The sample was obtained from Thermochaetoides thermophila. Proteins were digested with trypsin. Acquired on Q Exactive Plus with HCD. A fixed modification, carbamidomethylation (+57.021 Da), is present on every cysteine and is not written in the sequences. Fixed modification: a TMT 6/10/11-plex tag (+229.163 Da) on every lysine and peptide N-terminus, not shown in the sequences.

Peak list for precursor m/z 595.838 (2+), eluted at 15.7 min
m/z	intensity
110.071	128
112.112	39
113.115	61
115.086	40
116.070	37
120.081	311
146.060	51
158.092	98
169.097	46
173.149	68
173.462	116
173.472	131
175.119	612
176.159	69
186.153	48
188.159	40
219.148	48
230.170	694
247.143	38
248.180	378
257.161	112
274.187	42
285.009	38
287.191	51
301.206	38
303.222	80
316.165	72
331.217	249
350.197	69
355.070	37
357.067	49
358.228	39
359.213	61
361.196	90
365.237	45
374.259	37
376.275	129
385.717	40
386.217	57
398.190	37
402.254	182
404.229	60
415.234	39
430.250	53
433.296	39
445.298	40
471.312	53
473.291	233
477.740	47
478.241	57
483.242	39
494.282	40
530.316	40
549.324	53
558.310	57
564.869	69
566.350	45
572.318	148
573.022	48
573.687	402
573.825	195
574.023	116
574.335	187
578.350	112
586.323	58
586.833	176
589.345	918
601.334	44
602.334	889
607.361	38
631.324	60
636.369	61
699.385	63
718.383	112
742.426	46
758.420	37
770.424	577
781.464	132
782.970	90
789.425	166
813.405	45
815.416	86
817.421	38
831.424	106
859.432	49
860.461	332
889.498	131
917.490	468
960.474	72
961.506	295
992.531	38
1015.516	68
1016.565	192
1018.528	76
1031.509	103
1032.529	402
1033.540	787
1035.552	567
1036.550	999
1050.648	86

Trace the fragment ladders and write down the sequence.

For the precursor at m/z 595.838 in charge state 2+, the neutral mass is 1189.661 Da.

y series (read from the C-terminus; start 19.018, water plus a proton):
y1 175.119: +156.101 = R
y2 274.187: +99.068 = V
y? 589.345: +315.158 = unidentified residues
y? 718.383: +129.038 = E
y? 789.425: +71.042 = A
y? 860.461: +71.036 = A
Delta mass, final y ion to intact peptide (MH+): 330.21 = T with the terminal +229.16

b ladder from the N-terminus, baseline proton = 1.007:
b1 331.217: +330.210 = T with the terminal +229.16
b2 402.254: +71.037 = A
b3 473.291: +71.037 = A
b4 602.334: +129.043 = E
b5 699.385: +97.051 = P
b6 770.424: +71.039 = A
b7 917.490: +147.066 = F
b8 1016.565: +99.075 = V
Taking water and the last b ion from MH+ leaves 156.09 = R

Answer: the peptide is TAAEPAFVR, with calculated mass 1189.666 Da.

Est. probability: 99%
Marked peaks: 120.081 (immonium F) | 158.092 (y1-17) | 169.097 (PA internal) | 175.119 (y1) | 219.148 (FV-28 internal) | 230.170 (intact tag) | 247.143 (FV internal) | 257.161 (y2-17) | 274.187 (y2) | 303.222 (a1) | 316.165 (PAF internal) | 331.217 (b1) | 374.259 (a2) | 402.254 (b2) | 404.229 (y3-17) | 415.234 (PAFV internal) | 445.298 (a3) | 473.291 (b3) | 572.318 (y5-17) | 574.335 (a4) | 586.833 (p-18^2) | 589.345 (y5) | 602.334 (b4) | 699.385 (b5) | 718.383 (y6) | 742.426 (a6) | 770.424 (b6) | 789.425 (y7) | 860.461 (y8) | 889.498 (a7) | 917.490 (b7) | 1016.565 (b8)